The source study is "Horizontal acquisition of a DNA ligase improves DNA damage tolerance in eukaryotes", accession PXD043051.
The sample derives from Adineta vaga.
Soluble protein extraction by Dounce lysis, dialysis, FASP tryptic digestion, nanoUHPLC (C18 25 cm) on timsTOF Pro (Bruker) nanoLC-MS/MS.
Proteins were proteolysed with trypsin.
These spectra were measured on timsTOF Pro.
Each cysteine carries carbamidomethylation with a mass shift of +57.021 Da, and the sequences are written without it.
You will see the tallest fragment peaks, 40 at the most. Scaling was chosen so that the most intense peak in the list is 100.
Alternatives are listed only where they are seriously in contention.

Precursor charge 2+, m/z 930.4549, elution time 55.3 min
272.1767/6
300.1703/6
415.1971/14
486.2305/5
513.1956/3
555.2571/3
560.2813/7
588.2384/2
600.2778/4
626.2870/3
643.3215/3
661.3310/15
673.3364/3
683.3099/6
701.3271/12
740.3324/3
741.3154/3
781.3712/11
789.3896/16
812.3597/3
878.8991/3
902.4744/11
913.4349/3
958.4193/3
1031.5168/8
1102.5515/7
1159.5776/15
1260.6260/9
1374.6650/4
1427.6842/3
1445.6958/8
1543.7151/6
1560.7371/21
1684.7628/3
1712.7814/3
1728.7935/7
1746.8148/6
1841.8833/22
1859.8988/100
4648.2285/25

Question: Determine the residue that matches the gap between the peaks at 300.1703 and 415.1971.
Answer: The observed gap, 115.0268, agrees with the residue mass of aspartate (D), 115.0269.

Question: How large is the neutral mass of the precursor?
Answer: From (m/z − 1.00728) × 2 we get 1858.895 Da.

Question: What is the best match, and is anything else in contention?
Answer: LWDANTGAELQTFEHK
Est. probability: 0.99

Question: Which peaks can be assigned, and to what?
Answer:
a2: 272.1767
b2: 300.1703
b3: 415.1971
b4: 486.2305
y4: 560.2813
b5: 600.2778
y5-H2O: 643.3215
y5: 661.3310
b6-H2O: 683.3099
b6: 701.3271
b7-H2O: 740.3324
b7-NH3: 741.3154
y6: 789.3896
b8-NH3: 812.3597
y7: 902.4744
b9: 958.4193
y8: 1031.5168
y9: 1102.5515
y10: 1159.5776
y11: 1260.6260
y12: 1374.6650
y13-H2O: 1427.6842
y13: 1445.6958
y14-NH3: 1543.7151
y14: 1560.7371
y15-H2O: 1728.7935
y15: 1746.8148
p: 1859.8988

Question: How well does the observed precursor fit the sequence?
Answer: Calculated m/z 930.4498 implies an error of +5.5 ppm.

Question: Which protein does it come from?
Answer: Serine-threonine kinase receptor-associated protein (EDS130_LOCUS31680, A0A814ZFS6, Adineta ricciae), residues 88 to 103; number of other genes with the same peptide: 1.